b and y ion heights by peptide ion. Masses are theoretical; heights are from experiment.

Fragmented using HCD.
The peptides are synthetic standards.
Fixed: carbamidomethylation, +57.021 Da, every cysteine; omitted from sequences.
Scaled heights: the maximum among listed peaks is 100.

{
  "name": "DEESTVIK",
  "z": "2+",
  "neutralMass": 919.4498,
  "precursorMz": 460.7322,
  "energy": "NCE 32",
  "ions": [[147.11, 45, "y1"], [245.08, 63, "b2"], [260.20, 55, "y2"], [359.27, 18, "y3"], [374.12, 8, "b3"], [460.31, 17, "y4"], [547.34, 67, "y5"], [676.39, 100, "y6"], [805.43, 3, "y7"]]
}

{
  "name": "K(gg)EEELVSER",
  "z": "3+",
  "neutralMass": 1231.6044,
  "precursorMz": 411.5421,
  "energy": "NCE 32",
  "ions": [[175.12, 40, "y1"], [304.16, 9, "y2"], [372.19, 13, "b2"], [391.19, 100, "y3"], [490.26, 55, "y4"], [501.23, 16, "b3"], [603.35, 15, "y5"], [630.27, 22, "b4"], [732.39, 7, "y6"], [743.36, 17, "b5"]]
}

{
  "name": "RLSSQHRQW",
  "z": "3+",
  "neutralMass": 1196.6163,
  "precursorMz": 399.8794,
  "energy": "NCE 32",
  "ions": [[205.10, 16, "y1"], [270.19, 36, "b2"], [313.66, 37, "y4++"], [355.19, 7, "b6++"], [357.22, 50, "b3"], [433.24, 61, "b7++"], [444.26, 68, "b4"], [464.72, 3, "y7++"], [489.26, 96, "y3"], [497.27, 26, "b8++"], [572.32, 67, "b5"], [626.32, 100, "y4"], [709.37, 14, "b6"], [754.37, 6, "y5"], [841.41, 4, "y6"], [928.44, 6, "y7"]]
}

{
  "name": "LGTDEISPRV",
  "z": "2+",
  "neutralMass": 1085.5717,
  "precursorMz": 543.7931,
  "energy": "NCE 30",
  "ions": [[171.11, 28, "b2"], [272.16, 14, "b3"], [371.24, 28, "y3"], [387.19, 12, "b4"], [408.22, 4, "y7++"], [458.27, 100, "y4"], [485.25, 6, "b9++"], [516.23, 9, "b5"], [571.36, 67, "y5"], [700.40, 50, "y6"], [815.43, 50, "y7"], [916.47, 22, "y8"], [973.49, 58, "y9"]]
}

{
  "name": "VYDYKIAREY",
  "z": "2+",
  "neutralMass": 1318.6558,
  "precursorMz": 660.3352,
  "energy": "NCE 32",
  "ions": [[182.08, 8, "y1"], [263.14, 14, "b2"], [378.17, 38, "b3"], [390.22, 9, "y6++"], [467.22, 4, "y3"], [471.76, 15, "y7++"], [529.27, 23, "y8++"], [538.26, 43, "y4"], [610.80, 34, "y9++"], [651.35, 88, "y5"], [779.44, 69, "y6"], [782.41, 5, "b6"], [942.50, 69, "y7"], [1057.53, 100, "y8"], [1220.59, 17, "y9"]]
}

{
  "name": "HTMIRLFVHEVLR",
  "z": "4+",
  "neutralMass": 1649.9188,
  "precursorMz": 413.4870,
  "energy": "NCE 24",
  "ions": [[175.12, 30, "y1"], [239.11, 11, "b2"], [288.20, 27, "y2"], [327.19, 25, "y5++"], [376.72, 2, "b6++"], [379.21, 43, "b9+++"], [387.27, 57, "y3"], [422.23, 32, "b10+++"], [450.25, 32, "b7++"], [455.25, 2, "b11+++"], [471.61, 11, "y11+++"], [499.78, 80, "b8++"], [505.29, 68, "y12+++"], [516.31, 100, "y4"], [568.31, 25, "b9++"], [632.83, 5, "b10++"], [653.37, 11, "y5"], [899.49, 7, "b7"], [998.56, 5, "b8"]]
}

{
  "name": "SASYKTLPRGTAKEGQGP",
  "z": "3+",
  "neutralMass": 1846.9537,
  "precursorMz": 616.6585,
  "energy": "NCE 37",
  "ions": [[116.07, 74, "y1"], [159.08, 74, "b2"], [173.09, 100, "y2"], [246.11, 48, "b3"], [301.15, 4, "y3"], [358.17, 4, "y4"], [502.78, 5, "b9++"], [549.29, 13, "y11++"], [581.81, 6, "b11++"], [605.83, 13, "y12++"], [615.31, 5, "y6"], [617.33, 34, "b12++"], [638.31, 10, "b6"], [656.35, 70, "y13++"], [681.38, 6, "b13++"], [720.40, 55, "y14++"], [745.90, 5, "b14++"], [751.40, 8, "b7"], [774.41, 5, "b15++"], [801.93, 21, "y15++"], [845.45, 32, "y16++"], [1097.57, 16, "y11"], [1233.66, 5, "b12"]]
}

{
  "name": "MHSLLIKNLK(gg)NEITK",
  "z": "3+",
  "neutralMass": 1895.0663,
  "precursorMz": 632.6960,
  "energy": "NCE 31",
  "ions": [[147.11, 14, "y1"], [248.16, 20, "y2"], [269.11, 85, "b2"], [356.14, 12, "b3"], [361.24, 5, "y3"], [469.22, 5, "b4"], [480.28, 3, "y7++"], [490.29, 2, "y4"], [537.30, 6, "y8++"], [582.31, 13, "b5"], [601.35, 14, "y9++"], [604.33, 12, "y5"], [657.89, 11, "y10++"], [695.39, 8, "b6"], [714.43, 14, "y11++"], [768.42, 3, "b12++"], [770.97, 22, "y12++"], [814.49, 100, "y13++"], [824.96, 3, "b13++"], [846.47, 17, "y6"], [875.49, 2, "b14++"], [883.02, 18, "y14++"], [959.55, 12, "y7"], [1073.59, 17, "y8"], [1201.69, 10, "y9"]]
}